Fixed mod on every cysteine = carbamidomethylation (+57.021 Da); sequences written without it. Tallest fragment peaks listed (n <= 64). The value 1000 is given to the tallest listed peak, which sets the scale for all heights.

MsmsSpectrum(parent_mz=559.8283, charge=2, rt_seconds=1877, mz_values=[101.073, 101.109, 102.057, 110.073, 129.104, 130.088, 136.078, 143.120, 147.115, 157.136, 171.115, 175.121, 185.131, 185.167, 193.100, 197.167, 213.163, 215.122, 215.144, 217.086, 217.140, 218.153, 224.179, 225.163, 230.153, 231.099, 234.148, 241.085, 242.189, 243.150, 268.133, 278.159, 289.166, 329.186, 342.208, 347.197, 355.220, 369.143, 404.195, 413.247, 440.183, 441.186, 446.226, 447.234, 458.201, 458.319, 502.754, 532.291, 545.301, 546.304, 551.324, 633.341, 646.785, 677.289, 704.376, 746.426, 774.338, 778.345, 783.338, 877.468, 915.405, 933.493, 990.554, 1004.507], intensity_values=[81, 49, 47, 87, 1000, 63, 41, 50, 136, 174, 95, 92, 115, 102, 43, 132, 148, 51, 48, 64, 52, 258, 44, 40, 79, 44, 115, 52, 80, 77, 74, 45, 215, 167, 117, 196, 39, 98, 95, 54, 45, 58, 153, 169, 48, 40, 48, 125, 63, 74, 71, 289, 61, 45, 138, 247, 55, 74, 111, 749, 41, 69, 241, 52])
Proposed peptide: KIMLTAQTGR
How sure: 0.99
Could also be: none in contention
Modifications: none | Precursor error: +12.8 ppm | Matched intensity: 27% | Bond coverage: 6 of 9 | Order not fixed by the main ion series: A6-G9
Assigned peaks:
101.073 → imm Q
101.109 → a1
175.121 → y1
224.179 → b2-18
225.163 → b2-17
242.189 → b2
355.220 → b3-18
532.291 → y5
633.341 → y6
746.426 → y7
877.468 → y8
990.554 → y9

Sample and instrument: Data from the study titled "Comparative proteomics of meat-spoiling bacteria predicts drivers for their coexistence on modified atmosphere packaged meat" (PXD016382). Sample conditions: material: bacterial cells; medium: meat simulation medium; time: exponential growth phase. The sample was digested using trypsin. Mass spectrometer Q Exactive HF-X, fragmentation HCD.